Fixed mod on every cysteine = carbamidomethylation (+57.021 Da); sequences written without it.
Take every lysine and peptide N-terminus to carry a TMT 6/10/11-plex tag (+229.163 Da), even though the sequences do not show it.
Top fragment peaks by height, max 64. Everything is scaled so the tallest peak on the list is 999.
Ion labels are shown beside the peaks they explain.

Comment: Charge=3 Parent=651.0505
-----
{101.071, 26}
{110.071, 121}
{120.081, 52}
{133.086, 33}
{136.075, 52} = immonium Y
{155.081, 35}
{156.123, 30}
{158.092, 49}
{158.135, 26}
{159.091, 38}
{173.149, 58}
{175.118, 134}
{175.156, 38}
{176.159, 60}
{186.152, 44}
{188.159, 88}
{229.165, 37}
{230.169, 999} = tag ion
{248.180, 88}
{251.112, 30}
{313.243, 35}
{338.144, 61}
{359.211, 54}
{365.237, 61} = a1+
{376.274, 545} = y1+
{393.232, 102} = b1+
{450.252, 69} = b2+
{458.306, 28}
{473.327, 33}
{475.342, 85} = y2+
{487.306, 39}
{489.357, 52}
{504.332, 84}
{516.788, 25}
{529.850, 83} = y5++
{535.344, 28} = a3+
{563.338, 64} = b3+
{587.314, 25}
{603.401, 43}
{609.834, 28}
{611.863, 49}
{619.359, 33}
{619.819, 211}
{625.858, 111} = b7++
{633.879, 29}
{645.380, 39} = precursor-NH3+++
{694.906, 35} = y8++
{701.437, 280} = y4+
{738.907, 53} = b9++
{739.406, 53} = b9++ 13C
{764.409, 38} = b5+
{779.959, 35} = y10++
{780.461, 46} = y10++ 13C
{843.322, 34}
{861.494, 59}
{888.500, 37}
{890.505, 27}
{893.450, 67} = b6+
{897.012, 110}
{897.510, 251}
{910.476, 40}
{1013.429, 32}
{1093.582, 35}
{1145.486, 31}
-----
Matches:
#1 YGISNEKPEVK - very strong, 99%
Modified residues: only the fixed ones
Mass error: -5.0 ppm
Protein match: RNA polymerase II-associated factor 1 homolog (Paf1, Q8K2T8)
Species: Mus musculus
Neutral mass: 1950.130 Da
Residues the ladder does not order: S4-N5, P8-E9

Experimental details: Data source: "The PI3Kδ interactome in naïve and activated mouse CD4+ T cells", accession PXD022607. The origin of the sample is Mus musculus. For digestion, trypsin was used. Instrument = Q Exactive Plus; fragmentation = HCD.